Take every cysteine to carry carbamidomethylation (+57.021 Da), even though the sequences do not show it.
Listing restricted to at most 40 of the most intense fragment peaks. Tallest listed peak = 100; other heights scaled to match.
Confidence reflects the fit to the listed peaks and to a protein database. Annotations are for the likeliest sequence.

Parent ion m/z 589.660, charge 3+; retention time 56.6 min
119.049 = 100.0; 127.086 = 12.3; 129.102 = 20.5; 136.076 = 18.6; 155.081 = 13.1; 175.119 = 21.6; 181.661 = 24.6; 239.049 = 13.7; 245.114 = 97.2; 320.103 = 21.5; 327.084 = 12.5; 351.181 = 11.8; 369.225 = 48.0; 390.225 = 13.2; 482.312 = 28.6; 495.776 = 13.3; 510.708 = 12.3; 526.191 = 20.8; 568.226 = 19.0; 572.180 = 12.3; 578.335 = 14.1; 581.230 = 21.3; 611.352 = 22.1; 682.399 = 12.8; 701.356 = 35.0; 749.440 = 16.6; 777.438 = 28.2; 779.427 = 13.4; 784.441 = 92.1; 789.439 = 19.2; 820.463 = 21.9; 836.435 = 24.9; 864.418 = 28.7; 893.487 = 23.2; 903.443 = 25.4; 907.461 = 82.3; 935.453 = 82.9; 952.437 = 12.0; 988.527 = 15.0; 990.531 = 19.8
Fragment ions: 175.119: y1 | 369.225: y3 | 390.225: y7^2 | 482.312: y4 | 495.776: y10^2 | 611.352: y5 | 682.399: y6 | 749.440: a9 | 777.438: b9 | 779.427: y7 | 784.441: y16^2 | 893.487: y9 | 988.527: b12 | 990.531: y10
Best match: GAAPGRPVAPGGPAELPPR (prob. 99%)
Calculated monoisotopic mass: 1765.9588 Da
Intensity explained: 32%
Protein match: Secreted protein (A4S10_00406, A0A045J2K4)
Neutral mass: 1765.958 Da

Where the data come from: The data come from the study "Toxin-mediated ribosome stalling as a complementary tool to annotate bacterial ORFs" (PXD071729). The sample was prepared from Mycobacterium tuberculosis H37Rv. The digestion used trypsin. Note that the instrument was Orbitrap Eclipse.